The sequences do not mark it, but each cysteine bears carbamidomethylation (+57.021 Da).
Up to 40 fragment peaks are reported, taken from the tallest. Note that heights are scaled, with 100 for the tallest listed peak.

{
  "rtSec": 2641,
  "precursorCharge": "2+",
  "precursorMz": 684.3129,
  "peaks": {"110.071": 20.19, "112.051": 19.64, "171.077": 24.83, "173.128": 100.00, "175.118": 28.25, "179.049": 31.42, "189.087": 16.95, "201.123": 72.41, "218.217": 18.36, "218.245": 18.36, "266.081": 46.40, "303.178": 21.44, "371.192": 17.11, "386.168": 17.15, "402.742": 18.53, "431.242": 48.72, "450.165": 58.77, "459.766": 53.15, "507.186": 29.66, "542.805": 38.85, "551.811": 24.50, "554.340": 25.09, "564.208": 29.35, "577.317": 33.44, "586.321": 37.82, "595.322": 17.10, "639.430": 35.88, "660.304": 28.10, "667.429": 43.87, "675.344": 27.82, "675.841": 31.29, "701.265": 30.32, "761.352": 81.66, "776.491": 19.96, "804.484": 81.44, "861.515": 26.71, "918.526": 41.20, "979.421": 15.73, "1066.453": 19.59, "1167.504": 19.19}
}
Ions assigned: 175.12 y_1 +R; 303.18 y_3 +GA; 431.24 y_4 +Q; 660.30 y_6 +ND; 761.35 y_7 +T; 979.42 y_8 +W[Dioxidation]; 1066.45 y_9 +S; 1167.50 y_10 +T; 201.12 b_2 +SL; 371.19 b_4-18; 173.13 a_2
Proposed sequence: SLTSW[Dioxidation]TNDQGAR (confidence 90%)
Mods: dioxidation on W5; Theoretical neutral mass: 1366.6113 Da; Error: -0.1 ppm

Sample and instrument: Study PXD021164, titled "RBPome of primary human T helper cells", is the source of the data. In terms of species, the sample is from Homo sapiens. The study maps RNA-binding proteins (the RBPome) of primary T helper cells by UV crosslinking followed by oligo-dT RNA interactome capture and orthogonal organic phase separation. This human RNA interactome capture subset compares UV-crosslinked with non-crosslinked CD4+ T cell blasts cultured under TH0 conditions from separate donors, plus one induced regulatory T cell sample. Recorded for this sample: material: induced regulatory CD4+ T cells; treatment: UV crosslinking; extract: oligo-dT RNA interactome capture eluate, RNase treated. Protease: trypsin. The mass spectrometer used was Q Exactive HF, with HCD as the fragmentation method.